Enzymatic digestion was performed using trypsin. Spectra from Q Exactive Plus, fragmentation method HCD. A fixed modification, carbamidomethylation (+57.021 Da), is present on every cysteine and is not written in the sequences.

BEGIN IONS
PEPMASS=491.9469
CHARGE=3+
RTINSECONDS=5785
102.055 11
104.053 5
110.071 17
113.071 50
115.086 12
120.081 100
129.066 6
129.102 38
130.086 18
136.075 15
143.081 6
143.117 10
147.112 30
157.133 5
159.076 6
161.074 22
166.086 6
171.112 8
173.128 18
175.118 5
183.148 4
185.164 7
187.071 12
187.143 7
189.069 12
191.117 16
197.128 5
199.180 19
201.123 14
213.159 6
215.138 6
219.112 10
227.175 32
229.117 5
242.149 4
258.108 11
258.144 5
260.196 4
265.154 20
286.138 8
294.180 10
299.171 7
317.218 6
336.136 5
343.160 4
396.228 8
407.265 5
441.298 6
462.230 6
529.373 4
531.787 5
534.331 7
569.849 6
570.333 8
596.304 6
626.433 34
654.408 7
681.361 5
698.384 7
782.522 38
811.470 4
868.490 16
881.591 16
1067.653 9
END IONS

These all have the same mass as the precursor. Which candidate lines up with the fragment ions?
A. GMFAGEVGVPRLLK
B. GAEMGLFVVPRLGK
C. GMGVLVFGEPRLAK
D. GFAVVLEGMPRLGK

A, GMFAGEVGVPRLLK. Matches among the b and y ions: 12 for A, 4 for B, 2 for C and 2 for D.

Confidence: 99%
Annotation: 120.081 F immonium; 782.522 y7+; 129.102 y1-H2O+; 626.433 y5+; 147.112 y1+; 161.074 a2+; 130.086 y1-NH3+; 881.591 y8+; 189.069 b2+; 258.108 int(AGE); 102.055 E immonium; 1067.653 y10+; 286.138 int(GEV); 534.331 y10++; 187.143 y3++; 569.849 y11++; 441.298 y8++; 104.053 M immonium; 336.136 b3+; 260.196 y2+; 343.160 int(GEVG)